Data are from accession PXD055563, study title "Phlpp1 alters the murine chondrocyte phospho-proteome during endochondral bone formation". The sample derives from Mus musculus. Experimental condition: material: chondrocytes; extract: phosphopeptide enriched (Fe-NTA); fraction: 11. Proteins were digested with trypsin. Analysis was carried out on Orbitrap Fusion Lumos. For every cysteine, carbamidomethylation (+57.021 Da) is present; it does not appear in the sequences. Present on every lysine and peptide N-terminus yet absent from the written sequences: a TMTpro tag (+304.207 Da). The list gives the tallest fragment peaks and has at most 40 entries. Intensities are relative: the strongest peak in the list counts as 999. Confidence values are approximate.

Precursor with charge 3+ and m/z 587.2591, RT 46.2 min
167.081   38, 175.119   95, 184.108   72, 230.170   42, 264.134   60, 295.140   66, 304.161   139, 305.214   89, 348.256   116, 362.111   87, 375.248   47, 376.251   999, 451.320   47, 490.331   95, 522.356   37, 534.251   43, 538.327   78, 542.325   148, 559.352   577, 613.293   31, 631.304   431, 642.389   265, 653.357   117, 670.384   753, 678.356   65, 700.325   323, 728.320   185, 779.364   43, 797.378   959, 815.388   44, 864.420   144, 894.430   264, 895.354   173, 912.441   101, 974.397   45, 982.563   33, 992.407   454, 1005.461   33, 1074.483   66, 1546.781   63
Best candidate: APS(ph)QPPS(ph)PTEER
P(correct): 99%
Modifications: phosphorylation on S3 and phosphorylation on S7 | Monoisotopic mass: 1758.7552 Da | Mass error: +0.2 ppm | Explained intensity: 69% | Bond coverage: 7 of 11 | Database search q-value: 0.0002 | Observed mass: 1758.755 Da | Order not fixed by the main ion series: P2-Q4, P6-S7, T9-E10
Marked peaks: 175.119: y1+, 304.161: y2+, 305.214: tag ion, 348.256: a1+, 362.111: internal-PPS(ph), 376.251: b1+, 534.251: y4+, 542.325: b3-H3PO4+, 613.293: y5-H2O+, 631.304: y5+, 670.384: b4-H3PO4+, 700.325: y6-H3PO4+, 797.378: y7-H3PO4+, 894.430: y8-H3PO4+, 895.354: y7+, 974.397: y8-H2O+, 992.407: y8+